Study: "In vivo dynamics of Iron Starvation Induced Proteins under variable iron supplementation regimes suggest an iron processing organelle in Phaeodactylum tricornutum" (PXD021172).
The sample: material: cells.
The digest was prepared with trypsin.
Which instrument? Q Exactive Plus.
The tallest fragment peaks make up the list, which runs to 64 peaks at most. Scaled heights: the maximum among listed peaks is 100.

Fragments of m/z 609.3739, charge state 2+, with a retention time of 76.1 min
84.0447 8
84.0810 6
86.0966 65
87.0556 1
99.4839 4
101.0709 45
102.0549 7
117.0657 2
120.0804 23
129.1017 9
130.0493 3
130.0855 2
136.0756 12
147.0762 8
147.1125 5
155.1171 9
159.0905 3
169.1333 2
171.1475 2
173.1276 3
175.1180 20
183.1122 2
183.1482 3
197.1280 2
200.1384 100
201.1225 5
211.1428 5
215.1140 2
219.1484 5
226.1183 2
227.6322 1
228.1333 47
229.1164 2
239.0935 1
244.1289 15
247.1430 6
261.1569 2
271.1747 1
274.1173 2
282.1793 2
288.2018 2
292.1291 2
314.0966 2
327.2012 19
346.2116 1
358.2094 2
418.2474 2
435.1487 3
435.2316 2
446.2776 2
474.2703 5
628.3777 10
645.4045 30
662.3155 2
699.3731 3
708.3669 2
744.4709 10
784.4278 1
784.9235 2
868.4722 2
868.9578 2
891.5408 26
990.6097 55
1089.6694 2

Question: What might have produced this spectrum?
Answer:
* (+57.02)-AVVFVPLFLR (prob. 85%)

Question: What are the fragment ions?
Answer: [(86.10, "imm. L/I"), (101.07, "a1"), (120.08, "imm. F"), (169.13, "int VP-CO"), (175.12, "y1"), (183.15, "int PL-CO"), (197.13, "int VP"), (200.14, "a2"), (211.14, "int PL"), (219.15, "int VF-CO"), (228.13, "b2"), (247.14, "int VF"), (261.16, "int LF"), (271.17, "y2-NH3"), (288.20, "y2"), (327.20, "b3"), (346.21, "int VVF"), (358.21, "int PLF"), (418.25, "y3-NH3"), (446.28, "y7²⁺"), (474.27, "b4"), (628.38, "y5-NH3"), (645.40, "y5"), (744.47, "y6"), (891.54, "y7"), (990.61, "y8"), (1089.67, "y9")]

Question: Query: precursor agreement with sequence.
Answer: Against the calculated m/z of 609.3739, the error is 0.0 ppm.